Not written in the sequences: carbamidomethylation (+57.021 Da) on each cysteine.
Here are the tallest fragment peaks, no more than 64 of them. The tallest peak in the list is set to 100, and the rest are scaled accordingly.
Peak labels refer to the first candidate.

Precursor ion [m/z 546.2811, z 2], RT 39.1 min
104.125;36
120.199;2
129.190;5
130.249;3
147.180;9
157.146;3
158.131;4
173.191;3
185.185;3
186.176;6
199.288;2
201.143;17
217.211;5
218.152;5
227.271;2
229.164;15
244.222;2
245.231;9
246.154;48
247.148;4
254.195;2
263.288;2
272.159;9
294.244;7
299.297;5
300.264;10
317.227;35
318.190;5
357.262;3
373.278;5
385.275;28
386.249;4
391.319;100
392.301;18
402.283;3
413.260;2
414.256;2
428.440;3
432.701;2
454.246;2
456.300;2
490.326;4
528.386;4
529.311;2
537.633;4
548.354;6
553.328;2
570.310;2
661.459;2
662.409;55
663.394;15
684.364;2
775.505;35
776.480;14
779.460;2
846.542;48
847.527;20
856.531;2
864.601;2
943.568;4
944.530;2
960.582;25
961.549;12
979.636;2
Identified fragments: no assignments
Leading candidate: MNALDGVPFK
Probability correct: 0.60
Other contenders: anything else 0.40
Observed mass: 1090.548 Da

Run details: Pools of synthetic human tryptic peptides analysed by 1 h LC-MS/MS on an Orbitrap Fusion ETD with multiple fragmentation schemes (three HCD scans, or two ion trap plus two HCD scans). Sample conditions: run type: standard. Acquired with HCD fragmentation. Material: synthetic peptides.